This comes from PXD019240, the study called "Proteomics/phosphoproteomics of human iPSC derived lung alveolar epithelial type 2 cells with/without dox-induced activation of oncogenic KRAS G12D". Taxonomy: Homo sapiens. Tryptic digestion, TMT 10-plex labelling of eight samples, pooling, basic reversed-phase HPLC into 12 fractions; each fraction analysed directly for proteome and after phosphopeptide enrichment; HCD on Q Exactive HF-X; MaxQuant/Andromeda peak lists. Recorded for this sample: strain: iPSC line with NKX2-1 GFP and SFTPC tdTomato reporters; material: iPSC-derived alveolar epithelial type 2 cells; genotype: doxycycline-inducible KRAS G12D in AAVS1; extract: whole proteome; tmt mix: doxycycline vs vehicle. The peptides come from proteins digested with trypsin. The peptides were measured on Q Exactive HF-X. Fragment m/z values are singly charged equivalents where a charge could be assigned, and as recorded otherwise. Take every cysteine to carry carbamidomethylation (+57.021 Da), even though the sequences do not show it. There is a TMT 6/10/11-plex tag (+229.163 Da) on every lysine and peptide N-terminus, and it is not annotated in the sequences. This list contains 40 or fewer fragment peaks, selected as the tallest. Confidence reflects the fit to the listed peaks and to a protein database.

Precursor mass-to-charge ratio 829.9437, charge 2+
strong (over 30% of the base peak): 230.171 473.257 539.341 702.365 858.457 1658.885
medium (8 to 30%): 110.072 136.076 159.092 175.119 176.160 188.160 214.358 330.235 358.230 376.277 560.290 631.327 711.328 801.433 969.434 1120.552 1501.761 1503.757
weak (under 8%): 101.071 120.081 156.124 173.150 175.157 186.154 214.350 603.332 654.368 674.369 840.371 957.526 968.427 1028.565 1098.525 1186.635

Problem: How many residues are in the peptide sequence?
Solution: Number of residues: 11.

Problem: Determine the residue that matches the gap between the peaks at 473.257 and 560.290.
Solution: The spacing comes out at 87.033. That corresponds to serine (S), residue mass 87.032.

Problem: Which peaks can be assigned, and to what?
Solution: {"101.07": "immonium Q", "120.08": "immonium F", "136.08": "immonium Y", "230.17": "whole tag", "330.24": "a1", "358.23": "b1", "376.28": "y1", "473.26": "b2", "539.34": "y2", "560.29": "b3", "603.33": "a4", "631.33": "b4", "654.37": "y3", "674.37": "a5", "702.37": "b5", "801.43": "b6", "858.46": "b7", "957.53": "y6", "1028.57": "y7", "1120.55": "b9", "1186.64": "y9", "1658.89": "prec"}

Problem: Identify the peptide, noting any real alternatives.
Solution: QDSAAVGFDYK 99%

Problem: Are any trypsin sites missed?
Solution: No, none.

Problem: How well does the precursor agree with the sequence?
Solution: Since the calculated m/z is 829.9431, the error works out to +0.7 ppm.